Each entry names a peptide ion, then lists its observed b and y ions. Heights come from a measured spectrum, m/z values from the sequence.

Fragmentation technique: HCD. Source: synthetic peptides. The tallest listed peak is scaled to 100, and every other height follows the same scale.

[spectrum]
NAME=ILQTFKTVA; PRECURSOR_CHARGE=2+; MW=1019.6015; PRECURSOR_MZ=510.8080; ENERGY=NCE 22
# m/z,RA,Ion
189.12,8.00,y2
227.18,79.98,b2
290.17,3.00,y3
355.23,31.01,b3
397.72,56.98,y7(2+)
416.75,10.00,b7(2+)
418.27,9.00,y4
454.27,21.00,y8(2+)
456.28,8.00,b4
466.28,20.00,b8(2+)
565.33,18.01,y5
603.35,6.00,b5
666.38,58.98,y6
731.45,4.00,b6
794.44,100.00,y7
832.49,31.01,b7
907.52,14.00,y8
931.56,10.00,b8

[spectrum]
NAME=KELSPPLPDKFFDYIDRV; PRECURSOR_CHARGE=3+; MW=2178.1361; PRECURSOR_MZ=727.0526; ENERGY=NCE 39
# m/z,RA,Ion
118.09,13.21,y1
195.11,22.65,y3(2+)
258.14,18.87,b2
274.19,79.26,y2
371.23,15.10,b3
389.21,13.21,y3
458.26,37.74,b4
502.30,15.10,y4
555.31,26.43,b5
601.81,3.78,y9(2+)
652.37,5.66,b6
665.36,100.00,y5
707.85,24.54,y11(2+)
764.40,7.55,y12(2+)
765.45,20.76,b7
780.39,45.30,y6
812.92,7.55,y13(2+)
861.45,43.41,y14(2+)
904.96,3.78,y15(2+)
927.46,73.59,y7
977.53,3.78,b9
1074.53,52.86,y8
1202.62,28.32,y9
1317.65,9.44,y10
1414.70,30.21,y11

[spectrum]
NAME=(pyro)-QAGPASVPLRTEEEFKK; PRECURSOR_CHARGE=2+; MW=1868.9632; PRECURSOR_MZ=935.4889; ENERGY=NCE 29
# m/z,RA,Ion
147.11,39.99,y1
275.21,75.98,y2
337.15,45.00,b4
408.19,99.02,b5
422.28,64.99,y3
495.22,33.01,b6
551.32,28.00,y4
594.29,4.00,b7
638.85,31.01,y10(2+)
680.36,24.00,y5
688.38,10.00,y11(2+)
724.85,5.00,b14(2+)
731.90,10.00,y12(2+)
809.40,2.00,y6
815.94,7.00,y14(2+)
844.45,12.00,y15(2+)
862.44,4.00,b16(2+)
910.45,8.00,y7
960.53,11.00,b10
1061.57,4.00,b11
1066.55,6.00,y8
1179.64,3.00,y9
1190.62,28.00,b12
1276.69,96.00,y10
1319.66,38.99,b13
1375.76,12.00,y11
1448.70,100.00,b14
1462.79,12.00,y12
1595.77,87.01,b15
1723.86,30.00,b16

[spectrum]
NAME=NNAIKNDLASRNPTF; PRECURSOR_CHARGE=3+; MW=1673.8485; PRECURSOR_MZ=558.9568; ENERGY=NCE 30
# m/z,RA,Ion
166.09,100.00,y1
229.09,58.01,b2
267.13,6.00,y2
300.13,56.98,b3
364.19,13.00,y3
385.69,18.99,b7(2+)
396.70,3.00,y7(2+)
413.21,14.00,b4
442.24,3.00,b8(2+)
453.25,2.00,y8(2+)
477.75,1.00,b9(2+)
478.23,2.00,y4
521.27,5.00,b10(2+)
599.32,30.00,b11(2+)
631.83,16.00,y11(2+)
634.33,10.00,y5
656.34,70.02,b12(2+)
688.37,12.00,y12(2+)
704.87,5.00,b13(2+)
721.36,66.02,y6
723.89,25.00,y13(2+)
755.39,26.00,b14(2+)
770.38,50.98,b7
780.91,14.00,y14(2+)
792.40,87.01,y7
883.46,6.00,b8
905.48,5.00,y8
1020.51,4.00,y9
1134.55,6.00,y10
1262.65,1.00,y11

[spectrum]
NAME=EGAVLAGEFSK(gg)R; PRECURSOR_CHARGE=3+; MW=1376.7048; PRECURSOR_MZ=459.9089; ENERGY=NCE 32
# m/z,RA,Ion
175.12,18.01,y1
187.07,23.00,b2
258.11,23.00,b3
326.18,12.00,y4(2+)
357.18,5.00,b4
390.70,4.00,y5(2+)
417.26,15.00,y2
419.21,5.00,y6(2+)
454.73,10.00,y7(2+)
470.26,6.00,b5
504.29,93.02,y3
511.27,4.00,y8(2+)
602.30,3.00,b11(2+)
651.36,100.00,y4
780.40,18.01,y5
837.42,62.99,y6
908.46,41.99,y7
1021.54,4.00,y8

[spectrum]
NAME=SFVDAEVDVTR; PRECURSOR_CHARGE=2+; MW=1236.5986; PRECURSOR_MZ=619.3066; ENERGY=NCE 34
# m/z,RA,Ion
175.12,9.72,y1
235.11,68.07,b2
276.17,5.55,y2
334.18,4.17,b3
375.24,26.39,y3
449.20,2.78,b4
490.26,16.66,y4
589.33,31.93,y5
718.37,29.17,y6
789.41,54.15,y7
904.44,100.00,y8
1003.51,55.57,y9

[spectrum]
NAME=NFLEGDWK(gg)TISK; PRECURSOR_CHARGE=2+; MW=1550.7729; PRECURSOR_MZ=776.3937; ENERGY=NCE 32
# m/z,RA,Ion
147.11,22.00,y1
234.14,50.00,y2
262.12,89.99,b2
347.23,12.00,y3
375.20,71.00,b3
448.28,32.01,y4
504.25,6.00,b4
524.77,4.00,y8(2+)
645.84,9.00,y10(2+)
690.41,18.99,y5
719.37,7.00,y11(2+)
876.49,37.99,y6
991.52,16.00,y7
1048.54,100.00,y8
1177.58,93.02,y9
1290.67,52.98,y10